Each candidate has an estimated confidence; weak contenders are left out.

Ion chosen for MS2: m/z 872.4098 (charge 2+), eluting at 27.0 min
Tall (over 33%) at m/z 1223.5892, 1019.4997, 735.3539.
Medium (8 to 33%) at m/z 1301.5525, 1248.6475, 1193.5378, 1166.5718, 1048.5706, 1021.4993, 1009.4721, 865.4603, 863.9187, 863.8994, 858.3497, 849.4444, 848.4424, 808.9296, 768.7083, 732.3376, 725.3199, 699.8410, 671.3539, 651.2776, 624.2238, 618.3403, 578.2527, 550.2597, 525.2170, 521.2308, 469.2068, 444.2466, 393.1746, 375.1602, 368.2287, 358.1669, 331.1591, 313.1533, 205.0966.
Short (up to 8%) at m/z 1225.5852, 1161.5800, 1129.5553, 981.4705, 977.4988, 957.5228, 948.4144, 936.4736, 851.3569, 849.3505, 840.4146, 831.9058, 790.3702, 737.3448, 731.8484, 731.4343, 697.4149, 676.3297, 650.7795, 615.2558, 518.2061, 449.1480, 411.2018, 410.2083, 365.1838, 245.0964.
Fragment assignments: 735.3539 is y6, 1019.4997 is y9, 1223.5892 is y11, 1166.5718 is y10, 578.2527 is b5, 393.1746 is b3, 671.3539 is y6-CH4SO, 375.1602 is b3-H2O, 525.2170 is y4, 521.2308 is b4, 725.3199 is b6, 550.2597 is a5, 1009.4721 is b9, 848.4424 is y7, 863.8994 is precursor-NH3^2+, 205.0966 is int GF, 840.4146 is precursor-CH4SO^2+, 981.4705 is a9, 731.8484 is y13-NH3^2+, 365.1838 is y3, 676.3297 is y12^2+, 518.2061 is int PIC(cam)M(ox)
Putative peptide: YTQQGFGNLPIC(cam)M(ox)AK
Probability correct: 0.99
Theoretical neutral mass: 1742.8120 Da
Precursor mass error: -4.0 ppm
Bond coverage: 8 of 14
Measured neutral mass: 1742.805 Da

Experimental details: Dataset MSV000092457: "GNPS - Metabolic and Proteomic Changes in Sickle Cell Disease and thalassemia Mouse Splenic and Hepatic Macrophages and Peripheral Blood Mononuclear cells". This one is from Mus musculus. The study asks how macrophage metabolism and proteome are reprogrammed in two mouse models of beta-globin disorders: Berkeley sickle cell mice (Berk-ss) and beta-thalassemia mice (Hbbth3/+). Both are compared with background C57BL6/J mice. Spleen macrophages, liver macrophages and peripheral blood mononuclear cells were profiled by metabolomics and proteomics. Experimental condition: material: spleen macrophages; health: beta-thalassemia; genotype: Hbbth3/+ (heterozygous beta1/beta2 globin deletion). The enzyme used for digestion was trypsin. The mass spectrometer was timsTOF Pro 2.